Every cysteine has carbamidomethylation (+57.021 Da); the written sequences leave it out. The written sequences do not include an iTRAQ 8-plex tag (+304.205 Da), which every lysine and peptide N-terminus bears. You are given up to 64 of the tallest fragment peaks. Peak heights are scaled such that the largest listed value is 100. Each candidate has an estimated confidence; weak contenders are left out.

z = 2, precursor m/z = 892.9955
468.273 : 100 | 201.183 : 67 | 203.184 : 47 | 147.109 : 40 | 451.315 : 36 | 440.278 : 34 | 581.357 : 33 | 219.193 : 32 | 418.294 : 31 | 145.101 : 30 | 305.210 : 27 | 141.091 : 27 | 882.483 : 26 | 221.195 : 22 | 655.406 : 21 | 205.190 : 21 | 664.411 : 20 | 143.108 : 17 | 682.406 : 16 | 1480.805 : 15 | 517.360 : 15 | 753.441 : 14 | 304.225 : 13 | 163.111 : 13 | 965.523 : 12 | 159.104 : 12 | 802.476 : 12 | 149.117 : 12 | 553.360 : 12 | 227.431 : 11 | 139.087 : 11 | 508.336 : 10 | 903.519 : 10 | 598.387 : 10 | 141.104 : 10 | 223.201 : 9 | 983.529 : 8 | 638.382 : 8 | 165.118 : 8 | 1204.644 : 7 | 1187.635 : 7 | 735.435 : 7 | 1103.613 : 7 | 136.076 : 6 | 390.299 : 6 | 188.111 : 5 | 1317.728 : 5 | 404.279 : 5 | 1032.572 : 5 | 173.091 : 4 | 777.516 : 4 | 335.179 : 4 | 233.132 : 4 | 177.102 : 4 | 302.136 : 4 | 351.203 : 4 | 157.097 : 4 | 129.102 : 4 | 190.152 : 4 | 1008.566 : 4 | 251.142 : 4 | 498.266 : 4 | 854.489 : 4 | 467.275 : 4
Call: YLTAETFGFK
Confidence in the match: probable
Mods: only the fixed ones; Molecular formula: C71[13C]14H129N17[15N]2O22; Bonds covered: 9 of 9; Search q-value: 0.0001; Residues whose order the peaks leave open: none
Identified fragments:
451.315  y1
598.387  y2
655.406  y3
802.476  y4
903.519  y5
1032.572  y6
1204.644  y8
1317.728  y9
468.273  b1
581.357  b2
682.406  b3
753.441  b4
882.483  b5
983.529  b6
638.382  y3-NH3
735.435  b4-H2O
965.523  b6-H2O
440.278  a1
553.360  a2
854.489  a5
302.136  int(TAE)
136.076  Imm-Y
305.210  tag ion

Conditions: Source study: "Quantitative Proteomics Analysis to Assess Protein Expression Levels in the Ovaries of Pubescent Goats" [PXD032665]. Sample species: Capra hircus. The peptides result from digestion with trypsin. Tandem mass spectra were obtained on Q Exactive HF.